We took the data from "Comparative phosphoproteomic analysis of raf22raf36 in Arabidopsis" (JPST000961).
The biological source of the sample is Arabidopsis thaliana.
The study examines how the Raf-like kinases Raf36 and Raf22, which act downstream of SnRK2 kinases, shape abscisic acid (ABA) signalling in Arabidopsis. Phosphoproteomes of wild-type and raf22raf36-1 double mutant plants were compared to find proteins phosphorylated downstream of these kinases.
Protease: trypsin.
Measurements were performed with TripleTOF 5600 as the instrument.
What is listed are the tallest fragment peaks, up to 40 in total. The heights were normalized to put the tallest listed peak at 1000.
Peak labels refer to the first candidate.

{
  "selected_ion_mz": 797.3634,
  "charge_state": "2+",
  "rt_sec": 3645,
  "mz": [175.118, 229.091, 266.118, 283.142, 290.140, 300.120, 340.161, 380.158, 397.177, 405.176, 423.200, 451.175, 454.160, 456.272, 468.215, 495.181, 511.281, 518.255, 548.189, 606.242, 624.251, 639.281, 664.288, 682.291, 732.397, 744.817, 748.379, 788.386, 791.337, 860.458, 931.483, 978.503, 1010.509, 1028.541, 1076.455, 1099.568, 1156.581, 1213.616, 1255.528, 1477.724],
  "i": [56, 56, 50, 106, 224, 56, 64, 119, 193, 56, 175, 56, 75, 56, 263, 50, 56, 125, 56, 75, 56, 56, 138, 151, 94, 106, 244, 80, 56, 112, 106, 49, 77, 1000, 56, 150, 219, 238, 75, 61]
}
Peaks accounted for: y1 175.12; int NGG 229.09; b3-H3PO4 283.14; y2 290.14; b4-H3PO4 340.16; b5-H3PO4 397.18; y3 405.18; b6-H3PO4 468.22; y4 518.26; b6-H2O 548.19; y6 732.40; prec-H3PO4++ 748.38; y7 860.46; y8 931.48; b11-H3PO4 978.50; y9-H2O 1010.51; y9 1028.54; y10 1099.57; y11 1156.58; y12 1213.62
Call: S(+79.97)VNGGAPAQTILDDR
Match probability: 99%
Next best: -
Elemental formula: C62H105N20O27P
Cleavages seen: 11 of 14
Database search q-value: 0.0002
Taxon: Arabidopsis thaliana
Precursor neutral mass: 1592.712 Da
Order not fixed by the main ion series: S1-N3, T10-I11